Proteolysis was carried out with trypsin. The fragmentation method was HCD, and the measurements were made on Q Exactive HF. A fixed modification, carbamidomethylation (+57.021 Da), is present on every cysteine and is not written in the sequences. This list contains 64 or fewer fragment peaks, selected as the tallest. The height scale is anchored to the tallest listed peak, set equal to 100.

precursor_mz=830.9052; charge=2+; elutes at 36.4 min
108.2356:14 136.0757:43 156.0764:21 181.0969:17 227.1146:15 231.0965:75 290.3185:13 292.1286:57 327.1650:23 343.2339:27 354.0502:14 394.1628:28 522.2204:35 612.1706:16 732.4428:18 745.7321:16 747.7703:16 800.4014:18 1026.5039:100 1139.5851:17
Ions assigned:
ion	m/z
y1+ +H	156.0764
y2+ +A	227.1146
y9+	1026.5039
y10+ +I	1139.5851
b2+ +TE	231.0965
b3+ +Y	394.1628
b4+ +Q	522.2204
internal-YQ	292.1286
internal-PTQ	327.1650
Y immonium	136.0757
Best hit: TEYQIPTQTCVLAH 0.90
Monoisotopic mass: 1659.7927 Da; Precursor error: +1.9 ppm; Intensity explained: 71%; Bonds covered: 6 of 13; Measured neutral mass: 1659.796 Da; Order not fixed by the main ion series: T1-E2, P6-L12